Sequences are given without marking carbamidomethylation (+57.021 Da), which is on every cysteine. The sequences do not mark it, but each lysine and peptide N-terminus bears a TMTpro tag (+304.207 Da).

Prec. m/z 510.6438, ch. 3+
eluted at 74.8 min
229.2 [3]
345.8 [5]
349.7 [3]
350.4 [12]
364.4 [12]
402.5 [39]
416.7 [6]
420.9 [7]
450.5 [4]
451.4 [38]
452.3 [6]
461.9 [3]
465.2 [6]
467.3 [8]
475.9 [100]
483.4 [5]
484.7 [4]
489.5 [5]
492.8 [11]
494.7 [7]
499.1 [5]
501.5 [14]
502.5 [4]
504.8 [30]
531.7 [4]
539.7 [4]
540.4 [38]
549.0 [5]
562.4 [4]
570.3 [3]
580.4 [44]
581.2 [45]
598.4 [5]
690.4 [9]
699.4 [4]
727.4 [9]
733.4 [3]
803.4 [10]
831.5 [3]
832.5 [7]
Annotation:
- b4++, 345.8
- y3++ or a1, 364.4
- b5++, 402.5
- y4++, 420.9
- y1, 451.4
- y1 iso1, 452.3
- b6++, 475.9
- y5++, 484.7
- precursor-H2O+++, 504.8
- b7++, 540.4
- y2, 580.4
- b4, 690.4
- y3, 727.4
- b5, 803.4
Best candidate: SAVQLFEK
Estimated confidence: firm
Not ruled out: none
Modified residues: only the fixed ones; Elemental formula: C58[13C]14H118N12[15N]4O19; Calculated mass: 1528.9110 Da; Bond coverage: 5 of 7; Taxon: Homo sapiens; Residues the ladder does not order: S1-V3

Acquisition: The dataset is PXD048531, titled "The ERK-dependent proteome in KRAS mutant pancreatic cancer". Sample organism: Homo sapiens. Experimental condition: material: cultured cells; health: pancreatic ductal adenocarcinoma (KRAS mutant); extract: total peptides (global proteome); multiplexed conditions: SCH772984 1 uM vs vehicle (DMSO), 1 h and 24 h; fraction: 16. The proteins were cleaved with trypsin. Acquired on Orbitrap Fusion Lumos with CID. Low-resolution MS/MS; allow 0.5 m/z on fragment masses.